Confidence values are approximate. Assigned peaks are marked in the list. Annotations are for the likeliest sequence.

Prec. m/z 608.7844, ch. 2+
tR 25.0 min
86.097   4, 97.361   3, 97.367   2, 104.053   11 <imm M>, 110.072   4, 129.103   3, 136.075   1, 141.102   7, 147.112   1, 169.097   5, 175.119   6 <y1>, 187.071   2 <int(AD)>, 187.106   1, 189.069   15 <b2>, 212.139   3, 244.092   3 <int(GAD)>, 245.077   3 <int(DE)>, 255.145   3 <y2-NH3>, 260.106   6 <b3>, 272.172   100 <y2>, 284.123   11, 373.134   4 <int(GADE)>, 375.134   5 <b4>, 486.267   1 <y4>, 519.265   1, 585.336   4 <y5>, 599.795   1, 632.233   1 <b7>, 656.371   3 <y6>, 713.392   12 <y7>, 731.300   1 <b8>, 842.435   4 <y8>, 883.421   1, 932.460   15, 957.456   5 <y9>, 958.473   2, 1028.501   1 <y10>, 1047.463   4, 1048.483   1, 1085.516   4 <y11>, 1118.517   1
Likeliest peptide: MGADEGAVVDPR (confident, 99%)
Mods: none
Elemental formula: C49H81N15O19S
Theoretical neutral mass: 1215.5554 Da
Share of listed intensity explained: 73%
Bonds covered: 10 of 11
Protein's organism: Paracoccus denitrificans

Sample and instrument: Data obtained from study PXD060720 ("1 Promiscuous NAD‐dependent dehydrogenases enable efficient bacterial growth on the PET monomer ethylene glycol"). The sample was obtained from Paracoccus denitrificans SD1. Experimental condition: material: cells. The peptides result from digestion with trypsin. Instrument: Orbitrap Exploris 480; fragmentation: HCD.